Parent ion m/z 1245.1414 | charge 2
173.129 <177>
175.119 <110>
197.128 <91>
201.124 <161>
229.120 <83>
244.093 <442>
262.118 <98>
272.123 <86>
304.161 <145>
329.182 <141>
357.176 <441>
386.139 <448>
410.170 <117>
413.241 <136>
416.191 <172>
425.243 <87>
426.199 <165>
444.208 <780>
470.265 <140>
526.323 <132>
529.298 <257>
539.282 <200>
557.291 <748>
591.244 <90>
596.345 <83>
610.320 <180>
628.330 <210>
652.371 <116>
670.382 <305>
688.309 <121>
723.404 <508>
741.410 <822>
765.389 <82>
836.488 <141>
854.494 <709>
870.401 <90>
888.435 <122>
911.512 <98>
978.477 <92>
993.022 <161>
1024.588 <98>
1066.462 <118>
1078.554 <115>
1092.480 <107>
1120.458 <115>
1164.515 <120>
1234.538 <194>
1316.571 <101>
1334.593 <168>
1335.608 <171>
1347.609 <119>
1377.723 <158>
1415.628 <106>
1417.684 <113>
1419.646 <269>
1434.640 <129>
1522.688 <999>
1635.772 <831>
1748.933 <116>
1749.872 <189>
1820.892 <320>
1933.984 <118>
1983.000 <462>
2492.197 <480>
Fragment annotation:
1522.69 → y14
1635.77 → y15
201.12 → b2
329.18 → b3
444.21 → b4
557.29 → b5
670.38 → b6
741.41 → b7
854.49 → b8
1024.59 → b10
426.20 → b4-H2O
539.28 → b5-H2O
652.37 → b6-H2O
723.40 → b7-H2O
836.49 → b8-H2O
173.13 → a2
529.30 → a5
229.12 → internal-DI
244.09 → internal-QD
357.18 → internal-LQD
Best match: SLQDIIAILGMDELSEDDKLTVA
ID confidence: 0.90
Modifications: none; Calculated mass: 2488.2618 Da; Error: +2.6 ppm; Cleavages seen: 9 of 22; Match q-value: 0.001; From protein: ATP synthase subunit beta (NEMVEDRAFT_v1g230667, A7SPP0); Measured neutral mass: 2488.268 Da; Cleavage: one end was not made by the enzyme; Order not fixed by the main ion series: S1-L2, M11-A23

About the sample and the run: In terms of species, the sample is from Nematostella vectensis. Cleavage enzyme: trypsin. Instrument for these spectra: Q Exactive. The software merged each recognised isotope cluster into one peak at charge 1.